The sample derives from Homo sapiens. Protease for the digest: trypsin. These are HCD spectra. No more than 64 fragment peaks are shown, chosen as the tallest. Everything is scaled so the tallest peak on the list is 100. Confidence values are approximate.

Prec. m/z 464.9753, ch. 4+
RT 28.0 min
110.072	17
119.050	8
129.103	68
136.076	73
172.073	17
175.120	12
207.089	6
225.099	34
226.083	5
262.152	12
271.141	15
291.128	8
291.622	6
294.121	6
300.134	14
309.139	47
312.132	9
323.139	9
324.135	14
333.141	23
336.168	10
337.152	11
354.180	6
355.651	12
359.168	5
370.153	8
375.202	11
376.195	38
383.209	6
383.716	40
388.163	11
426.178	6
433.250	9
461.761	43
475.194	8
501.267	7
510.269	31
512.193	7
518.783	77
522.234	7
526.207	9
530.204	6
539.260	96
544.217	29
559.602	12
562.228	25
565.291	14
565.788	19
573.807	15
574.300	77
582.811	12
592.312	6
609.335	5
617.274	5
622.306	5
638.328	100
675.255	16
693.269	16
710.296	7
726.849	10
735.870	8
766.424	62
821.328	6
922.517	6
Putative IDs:
1) YSHSSMQNGVKVYNSR 99%
Precursor mass error: +4.6 ppm; Matched intensity: 74%; Cleavages seen: 13 of 15; From protein: Sister chromatid cohesion protein DCC1 (DSCC1, Q9BVC3); Observed mass: 1855.872 Da
Assigned peaks: 175.12 -> y1, 262.15 -> y2, 376.20 -> y3, 539.26 -> y4, 638.33 -> y5, 766.42 -> y6, 383.72 -> y6²⁺, 433.25 -> y7²⁺, 922.52 -> y8, 461.76 -> y8²⁺, 518.78 -> y9²⁺, 582.81 -> y10²⁺, 388.16 -> b3, 475.19 -> b4, 562.23 -> b5, 693.27 -> b6, 821.33 -> b7, 359.17 -> y3-NH3, 522.23 -> y4-NH3, 375.20 -> y6-NH3²⁺, 510.27 -> y9-NH3²⁺, 573.81 -> y10-H2O²⁺, 574.30 -> y10-NH3²⁺, 726.85 -> y13-NH3²⁺, 370.15 -> b3-H2O, 544.22 -> b5-H2O, 675.26 -> b6-H2O, 172.07 -> int NG, 207.09 -> int SH-H2O, 225.10 -> int SH, 271.14 -> int NGV, 294.12 -> int SHS-H2O, 300.13 -> int QNG, 312.13 -> int SHS, 110.07 -> H immonium, 136.08 -> Y immonium